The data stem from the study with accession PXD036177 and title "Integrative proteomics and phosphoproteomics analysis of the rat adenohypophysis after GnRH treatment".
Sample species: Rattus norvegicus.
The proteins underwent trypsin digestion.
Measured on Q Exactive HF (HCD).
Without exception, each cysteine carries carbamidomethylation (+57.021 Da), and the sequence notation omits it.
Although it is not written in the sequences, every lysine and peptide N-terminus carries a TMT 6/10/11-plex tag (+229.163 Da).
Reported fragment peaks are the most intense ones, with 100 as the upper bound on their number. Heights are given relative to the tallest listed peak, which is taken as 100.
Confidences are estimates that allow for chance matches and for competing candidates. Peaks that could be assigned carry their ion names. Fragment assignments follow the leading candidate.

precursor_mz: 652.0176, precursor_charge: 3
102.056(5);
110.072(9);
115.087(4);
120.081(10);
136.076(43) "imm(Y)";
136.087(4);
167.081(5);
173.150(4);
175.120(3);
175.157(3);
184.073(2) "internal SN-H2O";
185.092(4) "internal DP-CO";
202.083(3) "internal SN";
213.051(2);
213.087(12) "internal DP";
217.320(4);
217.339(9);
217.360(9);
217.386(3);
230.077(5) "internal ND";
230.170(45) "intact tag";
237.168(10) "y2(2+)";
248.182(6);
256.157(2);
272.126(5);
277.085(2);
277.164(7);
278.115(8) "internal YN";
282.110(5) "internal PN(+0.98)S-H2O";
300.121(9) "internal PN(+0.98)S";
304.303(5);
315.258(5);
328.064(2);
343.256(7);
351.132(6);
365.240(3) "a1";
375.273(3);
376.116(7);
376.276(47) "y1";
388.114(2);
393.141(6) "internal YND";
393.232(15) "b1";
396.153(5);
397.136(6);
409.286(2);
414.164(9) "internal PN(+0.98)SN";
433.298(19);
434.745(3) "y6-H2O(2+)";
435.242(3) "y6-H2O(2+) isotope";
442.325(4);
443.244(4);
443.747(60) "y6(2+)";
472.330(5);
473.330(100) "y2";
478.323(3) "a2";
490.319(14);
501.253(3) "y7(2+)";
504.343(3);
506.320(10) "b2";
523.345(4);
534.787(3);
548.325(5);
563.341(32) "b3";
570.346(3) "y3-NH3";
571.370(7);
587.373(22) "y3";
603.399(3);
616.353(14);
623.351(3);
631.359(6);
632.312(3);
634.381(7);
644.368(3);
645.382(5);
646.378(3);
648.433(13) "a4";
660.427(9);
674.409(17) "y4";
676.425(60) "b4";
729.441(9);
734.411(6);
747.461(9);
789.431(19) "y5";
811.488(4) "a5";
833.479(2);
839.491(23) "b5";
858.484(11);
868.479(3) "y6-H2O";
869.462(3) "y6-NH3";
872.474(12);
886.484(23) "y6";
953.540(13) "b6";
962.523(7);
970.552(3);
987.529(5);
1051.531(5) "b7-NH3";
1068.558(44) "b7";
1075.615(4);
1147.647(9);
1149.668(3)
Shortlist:
1. YLGLYNDPN(+0.98)SNPK	0.99
Modifications: deamidation on N9 | Elemental formula: C83[13C]8H138N18[15N]2O27 | Intensity explained: 66% | Bond coverage: 12 of 12 | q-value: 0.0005 | Neutral mass: 1953.031 Da | Order not shown by the fragments: none